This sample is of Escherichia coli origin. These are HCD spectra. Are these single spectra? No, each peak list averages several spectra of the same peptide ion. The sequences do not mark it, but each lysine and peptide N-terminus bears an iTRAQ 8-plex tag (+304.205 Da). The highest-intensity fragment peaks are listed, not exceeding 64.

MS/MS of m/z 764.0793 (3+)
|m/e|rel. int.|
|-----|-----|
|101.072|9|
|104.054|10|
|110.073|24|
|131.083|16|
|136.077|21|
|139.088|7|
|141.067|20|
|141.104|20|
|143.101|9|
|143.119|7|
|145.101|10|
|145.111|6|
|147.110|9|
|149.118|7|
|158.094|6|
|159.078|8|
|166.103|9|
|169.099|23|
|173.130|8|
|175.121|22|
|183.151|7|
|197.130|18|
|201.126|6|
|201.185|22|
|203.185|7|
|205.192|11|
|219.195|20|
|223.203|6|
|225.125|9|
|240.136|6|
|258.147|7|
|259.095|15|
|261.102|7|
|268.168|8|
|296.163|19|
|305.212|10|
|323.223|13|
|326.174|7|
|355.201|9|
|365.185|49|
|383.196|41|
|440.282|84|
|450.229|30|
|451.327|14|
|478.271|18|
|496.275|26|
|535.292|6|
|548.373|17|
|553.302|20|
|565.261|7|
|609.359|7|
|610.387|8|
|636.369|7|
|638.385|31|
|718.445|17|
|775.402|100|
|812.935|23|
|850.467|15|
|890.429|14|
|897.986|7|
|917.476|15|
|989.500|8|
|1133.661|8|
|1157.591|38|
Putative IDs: {"Q[Gln->pyro-Glu]IASLGIYPAVDPLDSTSR": "90%"}
Chemical formula: C95[13C]7H164N25[15N]O33
From protein: ATP synthase subunit beta (atpD, P0ABB4)
Residues: 325-343
Taxon: Escherichia coli
Residues the ladder does not order: Q1-Y8, P9-A10, P13-L14, D15-S18
Identified fragments:
175.12,y1
565.26,y5
775.40,y7
890.43,y8
989.50,y9
1157.59,y11
1133.66,b8
158.09,y1-NH3
240.14,int. SLG-H2O
258.15,int. SLG
268.17,int. PAV
326.17,int. DPL
383.20,int. PAVD
136.08,immonium Y
305.21,whole tag